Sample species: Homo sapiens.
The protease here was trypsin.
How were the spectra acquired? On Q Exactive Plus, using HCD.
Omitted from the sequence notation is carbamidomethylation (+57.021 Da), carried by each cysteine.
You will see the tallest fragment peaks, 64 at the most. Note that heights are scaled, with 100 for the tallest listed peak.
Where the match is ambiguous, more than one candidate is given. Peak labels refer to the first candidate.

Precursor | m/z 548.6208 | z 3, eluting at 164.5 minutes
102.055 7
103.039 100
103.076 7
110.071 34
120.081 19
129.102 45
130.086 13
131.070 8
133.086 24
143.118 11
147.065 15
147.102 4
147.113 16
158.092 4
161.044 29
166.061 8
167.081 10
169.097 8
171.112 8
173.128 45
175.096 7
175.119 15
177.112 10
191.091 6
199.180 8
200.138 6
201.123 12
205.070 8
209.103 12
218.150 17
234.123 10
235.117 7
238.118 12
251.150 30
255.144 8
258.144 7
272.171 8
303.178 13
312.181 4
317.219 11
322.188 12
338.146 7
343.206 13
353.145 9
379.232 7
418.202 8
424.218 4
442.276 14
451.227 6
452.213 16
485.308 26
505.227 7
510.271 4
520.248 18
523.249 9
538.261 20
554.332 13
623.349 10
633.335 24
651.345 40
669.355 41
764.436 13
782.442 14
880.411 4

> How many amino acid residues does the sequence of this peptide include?
The peptide is 15 residues long.

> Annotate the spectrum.
147.113: y_1; 218.150: y_2; 317.219: y_3; 485.308: y_5; 880.411: y_8; 251.150: b_2; 322.188: b_3; 451.227: b_4; 538.261: b_5; 651.345: b_6; 764.436: b_7; 129.102: y_1-H2O; 130.086: y_1-NH3; 200.138: y_2-H2O; 201.123: y_2-NH3; 554.332: y_6-H3PO4; 669.355: y_7-H3PO4; 782.442: y_8-H3PO4; 520.248: b_5-H2O; 633.335: b_6-H2O; 623.349: a_6; 338.146: int(HAE); 102.055: Imm-E; 110.071: Imm-H

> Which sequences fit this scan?
IHAESLLLDS[+79.9663]PAVAK
Confidence: 99%

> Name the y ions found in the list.
y1, y2, y3, y5 and y8.

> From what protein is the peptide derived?
Oxysterol-binding protein-related protein 3 (OSBPL3, Q9H4L5), residues 401 to 415.

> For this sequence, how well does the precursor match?
The computed m/z is 548.6183; the error is therefore +4.5 ppm.